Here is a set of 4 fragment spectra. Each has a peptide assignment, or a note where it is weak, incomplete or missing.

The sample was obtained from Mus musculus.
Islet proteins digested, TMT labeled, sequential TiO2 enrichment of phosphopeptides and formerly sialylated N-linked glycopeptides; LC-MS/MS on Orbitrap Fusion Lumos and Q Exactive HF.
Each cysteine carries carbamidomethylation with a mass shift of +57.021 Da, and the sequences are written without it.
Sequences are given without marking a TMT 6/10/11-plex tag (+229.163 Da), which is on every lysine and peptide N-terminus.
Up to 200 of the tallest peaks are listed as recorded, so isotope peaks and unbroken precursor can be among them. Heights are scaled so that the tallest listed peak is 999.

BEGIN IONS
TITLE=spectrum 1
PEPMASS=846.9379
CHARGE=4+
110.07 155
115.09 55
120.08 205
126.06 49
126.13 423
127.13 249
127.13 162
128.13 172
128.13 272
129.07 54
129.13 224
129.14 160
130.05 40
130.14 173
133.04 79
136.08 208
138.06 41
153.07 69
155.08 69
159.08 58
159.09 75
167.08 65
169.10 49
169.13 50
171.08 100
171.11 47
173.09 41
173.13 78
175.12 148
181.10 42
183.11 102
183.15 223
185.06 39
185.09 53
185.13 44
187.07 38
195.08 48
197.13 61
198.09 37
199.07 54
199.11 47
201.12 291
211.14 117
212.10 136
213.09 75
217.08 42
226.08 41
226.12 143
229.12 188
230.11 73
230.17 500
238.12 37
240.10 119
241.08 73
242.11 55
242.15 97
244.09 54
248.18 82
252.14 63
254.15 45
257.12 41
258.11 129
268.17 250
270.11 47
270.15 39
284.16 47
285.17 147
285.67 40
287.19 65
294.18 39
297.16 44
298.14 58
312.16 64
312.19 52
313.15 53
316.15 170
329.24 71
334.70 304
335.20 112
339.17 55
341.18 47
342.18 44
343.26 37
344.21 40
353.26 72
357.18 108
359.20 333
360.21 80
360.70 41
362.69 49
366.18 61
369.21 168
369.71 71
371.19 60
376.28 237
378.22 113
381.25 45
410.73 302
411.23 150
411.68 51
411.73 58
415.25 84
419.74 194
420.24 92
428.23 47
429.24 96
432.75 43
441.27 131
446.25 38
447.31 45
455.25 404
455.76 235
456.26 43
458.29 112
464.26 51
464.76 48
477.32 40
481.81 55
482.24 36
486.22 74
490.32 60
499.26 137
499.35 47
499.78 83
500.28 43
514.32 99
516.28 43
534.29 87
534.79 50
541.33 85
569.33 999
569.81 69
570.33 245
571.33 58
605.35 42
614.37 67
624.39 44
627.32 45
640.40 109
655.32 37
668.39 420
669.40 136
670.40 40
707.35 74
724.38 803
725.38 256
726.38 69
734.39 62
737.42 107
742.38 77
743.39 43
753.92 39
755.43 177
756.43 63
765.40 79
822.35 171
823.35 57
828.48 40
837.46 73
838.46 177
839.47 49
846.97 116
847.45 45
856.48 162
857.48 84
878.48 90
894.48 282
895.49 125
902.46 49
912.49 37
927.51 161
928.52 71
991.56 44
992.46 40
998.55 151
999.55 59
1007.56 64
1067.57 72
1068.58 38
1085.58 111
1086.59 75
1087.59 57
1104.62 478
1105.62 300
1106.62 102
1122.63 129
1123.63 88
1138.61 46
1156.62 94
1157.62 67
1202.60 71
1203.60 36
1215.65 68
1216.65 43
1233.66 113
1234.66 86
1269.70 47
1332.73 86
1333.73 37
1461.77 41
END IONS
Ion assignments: 175.12 = y1 | 359.20 = y3 | 822.35 = y7 | 411.68 = y7^2 | 992.46 = y9 | 1202.60 = y11 | 287.19 = b1 | 441.27 = b3 | 569.33 = b4 | 668.39 = b5 | 755.43 = b6 | 856.48 = b7 | 927.51 = b8 | 998.55 = b9 | 1085.58 = b10 | 1156.62 = b11 | 1269.70 = b12 | 342.18 = y3-17 | 428.23 = y4-98 | 499.26 = y5-98 | 627.32 = y6-98 | 724.38 = y7-98 | 362.69 = y7-98^2 | 837.46 = y8-98 | 894.48 = y9-98 | 1007.56 = y10-98 | 1104.62 = y11-98 | 1233.66 = y12-98 | 1332.73 = y13-98 | 707.35 = y13-17^2 | 1461.77 = y14-98 | 737.42 = b6-18 | 838.46 = b7-18 | 1067.57 = b10-18 | 1138.61 = b11-18 | 541.33 = a4 | 640.40 = a5 | 828.48 = a7 | 155.08 = internal PG | 159.08 = internal AS | 167.08 = internal PS-18 | 171.11 = internal LG | 173.09 = internal TA | 173.13 = internal LS-28 | 183.11 = internal LS-18 | 183.15 = internal PL-28 | 185.09 = internal PS | 185.13 = internal AL | 201.12 = internal LS | 211.14 = internal PL | 212.10 = internal AAS-18 | 226.12 = internal PQ | 229.12 = internal LD | 230.11 = internal AAS | 240.10 = internal QE-18 | 242.15 = internal LQ | 258.11 = internal QE | 268.17 = internal PLG | 297.16 = internal PQA | 298.14 = internal SLD-18 | 316.15 = internal SLD | 357.18 = internal DLQ | 371.19 = internal LQE | 381.25 = internal PLGL | 429.24 = internal LSLD | 486.22 = internal DLQE | 230.17 = cleaved tag | 126.13 = reporter ion | 127.13 = reporter ion | 127.13 = reporter ion | 128.13 = reporter ion | 128.13 = reporter ion | 129.13 = reporter ion | 129.14 = reporter ion | 130.14 = reporter ion | 360.21 = y3 iso1 | 570.33 = b4 iso1 | 571.33 = b4 iso2 | 669.40 = b5 iso1 | 670.40 = b5 iso2 | 725.38 = y7-98 iso1 | 726.38 = y7-98 iso2 | 756.43 = b6 iso1 | 823.35 = y7 iso1 | 839.47 = b7-18 iso1 | 857.48 = b7 iso1 | 895.49 = y9-98 iso1 | 928.52 = b8 iso1 | 999.55 = b9 iso1 | 1068.58 = b10-18 iso1 | 1086.59 = b10 iso1 | 1087.59 = b10 iso2 | 1105.62 = y11-98 iso1 | 1106.62 = y11-98 iso2 | 1157.62 = b11 iso1 | 1203.60 = y11 iso1 | 1234.66 = y12-98 iso1 | 1333.73 = y13-98 iso1
Peptide candidates:
* GPGQVSTAASALSLDLQEVEPLGLPQAS(ph)PSR 0.98
Modifications: phosphorylation on S28
From protein: Enhancer of mRNA-decapping protein 4 (Edc4, Q3UJB9)
Observed mass: 3383.722 Da

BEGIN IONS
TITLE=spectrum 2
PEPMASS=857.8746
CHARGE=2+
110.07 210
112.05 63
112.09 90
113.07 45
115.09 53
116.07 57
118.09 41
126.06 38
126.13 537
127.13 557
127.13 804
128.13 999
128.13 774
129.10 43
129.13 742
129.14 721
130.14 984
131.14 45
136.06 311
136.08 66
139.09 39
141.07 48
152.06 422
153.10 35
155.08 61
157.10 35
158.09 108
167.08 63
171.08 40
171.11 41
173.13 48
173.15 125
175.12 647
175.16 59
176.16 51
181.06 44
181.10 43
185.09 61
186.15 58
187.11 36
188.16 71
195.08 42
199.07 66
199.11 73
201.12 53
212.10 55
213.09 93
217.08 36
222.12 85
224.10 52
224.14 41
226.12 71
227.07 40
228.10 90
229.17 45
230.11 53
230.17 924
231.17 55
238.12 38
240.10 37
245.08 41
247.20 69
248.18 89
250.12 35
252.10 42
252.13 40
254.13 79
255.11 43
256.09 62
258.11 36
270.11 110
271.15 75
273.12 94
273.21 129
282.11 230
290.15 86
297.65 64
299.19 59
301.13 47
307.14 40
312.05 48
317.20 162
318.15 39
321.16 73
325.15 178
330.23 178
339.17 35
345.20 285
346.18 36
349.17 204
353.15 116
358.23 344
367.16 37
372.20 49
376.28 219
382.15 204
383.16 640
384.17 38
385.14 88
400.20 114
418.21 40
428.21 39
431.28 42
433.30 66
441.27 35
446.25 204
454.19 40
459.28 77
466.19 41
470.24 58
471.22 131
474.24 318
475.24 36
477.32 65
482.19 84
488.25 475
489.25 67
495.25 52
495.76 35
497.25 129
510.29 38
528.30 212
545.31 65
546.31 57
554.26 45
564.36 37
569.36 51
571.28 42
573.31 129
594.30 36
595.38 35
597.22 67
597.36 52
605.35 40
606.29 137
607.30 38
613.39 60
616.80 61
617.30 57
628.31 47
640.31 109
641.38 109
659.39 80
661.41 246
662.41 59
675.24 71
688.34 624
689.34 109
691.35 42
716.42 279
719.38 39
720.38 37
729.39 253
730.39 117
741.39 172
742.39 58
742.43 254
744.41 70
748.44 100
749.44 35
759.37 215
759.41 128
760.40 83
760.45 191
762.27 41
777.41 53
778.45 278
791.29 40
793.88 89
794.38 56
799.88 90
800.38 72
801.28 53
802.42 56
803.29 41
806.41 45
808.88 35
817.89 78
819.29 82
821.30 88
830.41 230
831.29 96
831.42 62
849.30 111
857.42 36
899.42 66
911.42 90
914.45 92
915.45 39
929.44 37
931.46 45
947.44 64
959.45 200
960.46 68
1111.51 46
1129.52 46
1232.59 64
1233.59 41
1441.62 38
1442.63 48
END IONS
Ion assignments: 175.12 = y1 | 290.15 = y2 | 488.25 = y4 | 345.20 = b1 | 474.24 = b2 | 573.31 = b3 | 688.34 = b4 | 759.37 = b5 | 830.41 = b6 | 959.45 = b7 | 158.09 = y1-17 | 273.12 = y2-17 | 470.24 = y4-18 | 471.22 = y4-17 | 571.28 = y5-98 | 929.44 = y9-98 | 1129.52 = b9-98 | 317.20 = a1 | 446.25 = a2 | 545.31 = a3 | 802.42 = a6 | 931.46 = a7 | 808.88 = parent-98^2 | 258.11 = internal DAA | 112.09 = immonium R-17 | 230.17 = cleaved tag | 126.13 = reporter ion | 127.13 = reporter ion | 127.13 = reporter ion | 128.13 = reporter ion | 128.13 = reporter ion | 129.13 = reporter ion | 129.14 = reporter ion | 130.14 = reporter ion | 131.14 = reporter ion | 231.17 = cleaved tag iso1 | 475.24 = b2 iso1 | 489.25 = y4 iso1 | 689.34 = b4 iso1 | 831.42 = b6 iso1 | 960.46 = b7 iso1
Peptide candidates:
* DEVDAAEST(ph)PTDR 0.80
* DEVDAAES(ph)TPTDR 0.20
From protein: Band 4.1-like protein 3 (Epb41l3, Q9WV92)
Observed mass: 1713.735 Da

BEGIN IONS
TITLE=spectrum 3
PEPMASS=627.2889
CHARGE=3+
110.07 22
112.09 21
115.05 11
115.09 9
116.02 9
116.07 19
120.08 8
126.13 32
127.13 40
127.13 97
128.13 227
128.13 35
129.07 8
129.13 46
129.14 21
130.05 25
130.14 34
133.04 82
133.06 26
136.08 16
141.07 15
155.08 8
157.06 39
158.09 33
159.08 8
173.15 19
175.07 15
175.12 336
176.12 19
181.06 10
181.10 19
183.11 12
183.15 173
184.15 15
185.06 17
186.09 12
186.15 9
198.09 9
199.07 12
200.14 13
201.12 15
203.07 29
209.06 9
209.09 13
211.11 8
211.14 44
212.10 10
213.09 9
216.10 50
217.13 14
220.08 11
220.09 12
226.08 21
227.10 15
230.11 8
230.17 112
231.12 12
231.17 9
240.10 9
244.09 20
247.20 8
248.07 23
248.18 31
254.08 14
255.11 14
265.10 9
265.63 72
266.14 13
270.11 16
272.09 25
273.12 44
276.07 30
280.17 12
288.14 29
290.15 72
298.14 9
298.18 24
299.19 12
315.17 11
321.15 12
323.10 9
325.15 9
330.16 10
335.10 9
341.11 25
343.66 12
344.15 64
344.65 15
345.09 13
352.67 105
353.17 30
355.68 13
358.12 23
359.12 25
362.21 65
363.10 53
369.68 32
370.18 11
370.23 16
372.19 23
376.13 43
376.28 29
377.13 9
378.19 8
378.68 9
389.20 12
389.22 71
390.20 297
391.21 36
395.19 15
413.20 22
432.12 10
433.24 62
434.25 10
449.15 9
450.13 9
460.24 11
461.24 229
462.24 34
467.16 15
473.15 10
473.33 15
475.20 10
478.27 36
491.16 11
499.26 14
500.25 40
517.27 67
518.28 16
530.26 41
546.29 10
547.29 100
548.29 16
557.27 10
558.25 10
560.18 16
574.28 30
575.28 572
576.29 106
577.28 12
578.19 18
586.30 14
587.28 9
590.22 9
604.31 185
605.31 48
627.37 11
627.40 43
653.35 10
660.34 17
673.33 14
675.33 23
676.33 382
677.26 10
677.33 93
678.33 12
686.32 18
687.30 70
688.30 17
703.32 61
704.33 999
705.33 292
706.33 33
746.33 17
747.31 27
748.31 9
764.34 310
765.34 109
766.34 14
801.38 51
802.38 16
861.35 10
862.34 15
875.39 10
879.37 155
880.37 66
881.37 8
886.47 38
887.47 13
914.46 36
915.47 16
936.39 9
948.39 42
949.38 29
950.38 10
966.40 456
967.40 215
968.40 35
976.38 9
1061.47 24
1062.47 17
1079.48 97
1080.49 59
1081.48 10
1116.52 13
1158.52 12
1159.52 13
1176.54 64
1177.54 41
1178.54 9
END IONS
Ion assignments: 175.12 = y1 | 290.15 = y2 | 389.22 = y3 | 575.28 = y5 | 288.14 = y5^2 | 704.33 = y6 | 352.67 = y6^2 | 966.40 = y8 | 1079.48 = y9 | 801.38 = b4 | 914.46 = b5 | 1176.54 = b7 | 158.09 = y1-17 | 273.12 = y2-17 | 372.19 = y3-17 | 500.25 = y4-18 | 557.27 = y5-18 | 558.25 = y5-17 | 686.32 = y6-18 | 687.30 = y6-17 | 343.66 = y6-18^2 | 344.15 = y6-17^2 | 948.39 = y8-18 | 1158.52 = b7-18 | 886.47 = a5 | 198.09 = internal SQ-18 | 216.10 = internal SQ | 112.09 = immonium R-17 | 136.08 = immonium Y | 230.17 = cleaved tag | 126.13 = reporter ion | 127.13 = reporter ion | 127.13 = reporter ion | 128.13 = reporter ion | 128.13 = reporter ion | 129.13 = reporter ion | 129.14 = reporter ion | 130.14 = reporter ion | 176.12 = y1 iso1 | 231.17 = cleaved tag iso1 | 344.65 = y6-17^2 iso1 | 353.17 = y6^2 iso1 | 576.29 = y5 iso1 | 688.30 = y6-17 iso1 | 705.33 = y6 iso1 | 706.33 = y6 iso2 | 802.38 = b4 iso1 | 887.47 = a5 iso1 | 915.47 = b5 iso1 | 949.38 = y8-18 iso1 | 950.38 = y8-18 iso2 | 967.40 = y8 iso1 | 968.40 = y8 iso2 | 1080.49 = y9 iso1 | 1081.48 = y9 iso2 | 1159.52 = b7-18 iso1 | 1177.54 = b7 iso1 | 1178.54 = b7 iso2
Peptide candidates:
* LSQY(ph)LM(ox)DQ(deam)GEVN(deam)R 0.75
* LS(ph)QYLM(ox)DQ(deam)GEVN(deam)R 0.15
Observed mass: 1878.845 Da

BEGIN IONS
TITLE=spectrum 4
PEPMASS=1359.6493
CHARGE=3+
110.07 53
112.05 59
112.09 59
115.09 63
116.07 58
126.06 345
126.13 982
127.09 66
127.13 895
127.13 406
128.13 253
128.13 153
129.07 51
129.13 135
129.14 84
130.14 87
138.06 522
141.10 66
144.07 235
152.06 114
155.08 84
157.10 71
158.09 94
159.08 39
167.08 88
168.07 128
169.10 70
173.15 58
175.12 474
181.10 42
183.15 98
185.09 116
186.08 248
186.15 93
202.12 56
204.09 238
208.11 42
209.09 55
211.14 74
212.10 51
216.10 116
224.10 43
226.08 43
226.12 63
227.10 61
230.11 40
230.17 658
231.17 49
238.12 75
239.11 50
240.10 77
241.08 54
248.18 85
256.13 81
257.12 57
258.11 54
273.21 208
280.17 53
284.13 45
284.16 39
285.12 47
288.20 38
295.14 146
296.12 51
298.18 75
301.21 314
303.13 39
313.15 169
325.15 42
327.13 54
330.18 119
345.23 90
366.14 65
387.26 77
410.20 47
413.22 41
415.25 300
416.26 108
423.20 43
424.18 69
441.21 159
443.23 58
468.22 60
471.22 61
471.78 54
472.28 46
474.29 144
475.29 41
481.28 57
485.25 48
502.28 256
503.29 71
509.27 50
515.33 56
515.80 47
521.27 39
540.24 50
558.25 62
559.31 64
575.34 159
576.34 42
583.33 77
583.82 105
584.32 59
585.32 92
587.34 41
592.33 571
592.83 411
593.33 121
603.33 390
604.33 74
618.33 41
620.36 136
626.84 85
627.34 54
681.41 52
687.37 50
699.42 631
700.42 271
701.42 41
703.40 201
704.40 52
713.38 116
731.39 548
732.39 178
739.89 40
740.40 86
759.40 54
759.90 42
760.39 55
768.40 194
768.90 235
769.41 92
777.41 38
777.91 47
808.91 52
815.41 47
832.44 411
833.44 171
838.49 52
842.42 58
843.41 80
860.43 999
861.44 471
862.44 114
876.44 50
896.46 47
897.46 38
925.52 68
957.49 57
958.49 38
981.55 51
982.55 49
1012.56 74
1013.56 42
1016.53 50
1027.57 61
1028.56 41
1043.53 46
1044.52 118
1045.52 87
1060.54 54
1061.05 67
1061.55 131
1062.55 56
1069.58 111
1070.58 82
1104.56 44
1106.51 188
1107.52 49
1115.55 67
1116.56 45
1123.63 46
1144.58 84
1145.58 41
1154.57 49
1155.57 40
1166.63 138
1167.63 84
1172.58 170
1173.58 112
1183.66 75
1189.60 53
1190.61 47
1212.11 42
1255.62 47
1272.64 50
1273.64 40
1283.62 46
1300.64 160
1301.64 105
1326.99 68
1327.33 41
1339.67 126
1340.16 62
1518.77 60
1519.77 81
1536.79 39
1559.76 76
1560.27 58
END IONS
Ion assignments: no ion series assigned
Peptide candidates: none found
Observed mass: 4075.926 Da